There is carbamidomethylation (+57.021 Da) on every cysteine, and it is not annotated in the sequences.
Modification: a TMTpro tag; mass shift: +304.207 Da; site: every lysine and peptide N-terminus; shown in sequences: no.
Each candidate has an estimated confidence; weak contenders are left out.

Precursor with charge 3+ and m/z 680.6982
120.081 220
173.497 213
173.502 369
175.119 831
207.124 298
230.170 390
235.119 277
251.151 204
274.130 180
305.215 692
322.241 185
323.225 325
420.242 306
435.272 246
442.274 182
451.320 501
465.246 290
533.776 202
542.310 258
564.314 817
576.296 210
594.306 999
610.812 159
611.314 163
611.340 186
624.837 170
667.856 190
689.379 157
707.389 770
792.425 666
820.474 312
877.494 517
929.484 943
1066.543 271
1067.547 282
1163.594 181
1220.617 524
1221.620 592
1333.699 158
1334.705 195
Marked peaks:
mz,ion
175.119,y_1
435.272,y_3
564.314,y_4
792.425,y_6
929.484,y_7
465.246,y_7++
1066.543,y_8
533.776,y_8++
1163.594,y_9
1220.617,y_10
610.812,y_10++
1333.699,y_11
420.242,b_1
594.306,b_3
707.389,b_4
820.474,b_5
877.494,b_6
624.837,b_9++
576.296,b_3-H2O
689.379,b_4-H2O
207.124,int(PH-CO)
235.119,int(PH)
251.151,int(HL)
120.081,immonium F
305.215,tag ion
611.314,y_10++ isotope
1067.547,y_8 isotope
1221.620,y_10 isotope
1334.705,y_11 isotope
ID: DSSILGPHHLDEFIR [99%]
Modifications: only the fixed ones
Formula: C85[13C]7H143N23[15N]2O27
Theoretical neutral mass: 2039.0761 Da
Error: -1.6 ppm
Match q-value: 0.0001
Observed mass: 2039.073 Da

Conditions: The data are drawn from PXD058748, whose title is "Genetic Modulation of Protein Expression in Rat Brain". Organism(s): Rattus norvegicus. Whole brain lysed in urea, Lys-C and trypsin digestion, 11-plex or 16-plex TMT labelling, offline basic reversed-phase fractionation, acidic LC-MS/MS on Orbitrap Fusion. The sample: material: whole brain. Peptides were produced with trypsin as the protease. Mass spectrometer Orbitrap Fusion, fragmentation HCD.